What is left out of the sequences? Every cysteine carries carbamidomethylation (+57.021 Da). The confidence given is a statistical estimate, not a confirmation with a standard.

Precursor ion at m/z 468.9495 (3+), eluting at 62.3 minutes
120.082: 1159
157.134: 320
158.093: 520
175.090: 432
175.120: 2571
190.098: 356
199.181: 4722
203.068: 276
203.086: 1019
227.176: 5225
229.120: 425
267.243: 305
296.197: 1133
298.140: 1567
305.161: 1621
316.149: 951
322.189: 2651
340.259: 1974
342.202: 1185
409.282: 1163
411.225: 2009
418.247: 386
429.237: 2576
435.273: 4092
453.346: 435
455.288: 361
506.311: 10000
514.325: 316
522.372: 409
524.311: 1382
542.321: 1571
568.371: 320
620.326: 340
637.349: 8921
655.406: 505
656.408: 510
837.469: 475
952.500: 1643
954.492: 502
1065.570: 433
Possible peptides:
1) LLIIDSIMALFR	very high
Molecular formula: C66H113N15O16S
Theoretical neutral mass: 1403.8210 Da
Precursor error: +4.0 ppm
Cleavages seen: 10 of 11
Peak annotations: 120.082 is imm F | 158.093 is y_1-NH3 | 175.090 is internal MA-CO | 175.120 is y_1 | 199.181 is a_2 | 203.068 is internal DS | 203.086 is internal MA | 227.176 is b_2 | 229.120 is internal ID | 298.140 is internal IDS-H2O | 305.161 is y_2-NH3 | 316.149 is internal IDS | 322.189 is y_2 | 340.259 is b_3 | 342.202 is internal IID | 418.247 is y_3-NH3 | 429.237 is internal IIDS | 435.273 is y_3 | 453.346 is b_4 | 455.288 is internal LIID | 506.311 is y_4 | 568.371 is b_5 | 620.326 is y_5-NH3 | 637.349 is y_5 | 655.406 is b_6 | 837.469 is y_7 | 952.500 is y_8

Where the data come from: The sample was sourced from Homo sapiens. Cleaved with trypsin. MS/MS fragmentation: HCD.